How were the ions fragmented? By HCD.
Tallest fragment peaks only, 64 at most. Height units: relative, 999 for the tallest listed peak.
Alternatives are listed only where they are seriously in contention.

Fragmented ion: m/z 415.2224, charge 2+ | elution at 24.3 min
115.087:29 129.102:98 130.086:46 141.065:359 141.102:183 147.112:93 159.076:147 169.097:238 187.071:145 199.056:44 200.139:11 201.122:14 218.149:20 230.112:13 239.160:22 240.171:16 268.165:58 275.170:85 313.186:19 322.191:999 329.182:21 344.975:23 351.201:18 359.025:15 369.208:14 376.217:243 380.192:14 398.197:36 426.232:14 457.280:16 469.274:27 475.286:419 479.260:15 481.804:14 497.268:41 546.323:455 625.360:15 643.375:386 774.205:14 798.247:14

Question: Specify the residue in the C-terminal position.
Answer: Lysine (K)

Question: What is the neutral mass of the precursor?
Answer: The value is 828.430 Da, the product of (m/z − 1.00728) and 2.

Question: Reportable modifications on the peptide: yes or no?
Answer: Nope.

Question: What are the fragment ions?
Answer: 147.112 y1 +K | 218.149 y2 +A | 275.170 y3 +G | 376.217 y4 +T | 475.286 y5 +V | 546.323 y6 +A | 643.375 y7 +P | 322.191 y7 2+ | 187.071 b2 +AD | 129.102 y1-H2O | 130.086 y1-NH3 | 200.139 y2-H2O | 201.122 y2-NH3 | 457.280 y5-H2O | 625.360 y7-H2O | 313.186 y7-H2O 2+ | 159.076 a2 | 141.102 int PA-CO | 169.097 int PA | 230.112 int TGA | 268.165 int PAV | 329.182 int AVTG | 426.232 int PAVTG | 497.268 int PAVTGA

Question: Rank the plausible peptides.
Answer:
1. ADPAVTGAK, probability 0.99

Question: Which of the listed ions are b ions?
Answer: b2.

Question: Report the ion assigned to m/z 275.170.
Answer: It is y3 at m/z 275.170: the last 3 residues (GAK), charge 1+.

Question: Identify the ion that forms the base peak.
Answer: The ion y7 2+ gives the peak at m/z 322.191; it corresponds to the last 7 residues (PAVTGAK), charge 2+.

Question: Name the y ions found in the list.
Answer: y1, y2, y3, y4, y5, y6 and y7.